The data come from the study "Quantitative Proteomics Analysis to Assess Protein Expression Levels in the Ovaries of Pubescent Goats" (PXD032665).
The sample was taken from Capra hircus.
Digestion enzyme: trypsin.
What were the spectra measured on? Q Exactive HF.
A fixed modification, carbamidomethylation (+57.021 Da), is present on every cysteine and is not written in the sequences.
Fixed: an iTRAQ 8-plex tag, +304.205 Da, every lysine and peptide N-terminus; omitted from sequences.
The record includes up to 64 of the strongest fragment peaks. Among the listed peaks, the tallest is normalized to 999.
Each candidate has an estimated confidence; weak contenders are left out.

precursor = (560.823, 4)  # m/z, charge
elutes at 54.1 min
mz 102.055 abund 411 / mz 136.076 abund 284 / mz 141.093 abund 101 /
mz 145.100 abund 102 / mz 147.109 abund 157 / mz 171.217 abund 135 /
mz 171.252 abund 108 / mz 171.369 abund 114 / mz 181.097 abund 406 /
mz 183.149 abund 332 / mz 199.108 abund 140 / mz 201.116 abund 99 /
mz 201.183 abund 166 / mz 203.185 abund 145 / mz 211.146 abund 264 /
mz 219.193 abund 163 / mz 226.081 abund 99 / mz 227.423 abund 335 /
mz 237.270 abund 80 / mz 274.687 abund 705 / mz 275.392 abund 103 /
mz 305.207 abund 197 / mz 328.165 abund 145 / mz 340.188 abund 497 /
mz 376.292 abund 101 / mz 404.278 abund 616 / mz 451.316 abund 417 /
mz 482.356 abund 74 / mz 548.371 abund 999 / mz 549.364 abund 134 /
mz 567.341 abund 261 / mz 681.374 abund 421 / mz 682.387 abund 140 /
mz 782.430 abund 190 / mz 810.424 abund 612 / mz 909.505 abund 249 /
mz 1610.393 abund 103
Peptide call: VYNEVPTFPLEVPK 0.99
Modifications: only the fixed ones
Formula: C92[13C]14H166N22[15N]2O28
Intensity explained: 52%
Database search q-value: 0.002
Explained peaks: 451.316 y1, 548.371 y2, 274.687 y2^2, 404.278 b1, 567.341 b2, 810.424 b4, 782.430 a4, 181.097 PT-18 internal, 199.108 PT internal, 102.055 Imm-E, 136.076 Imm-Y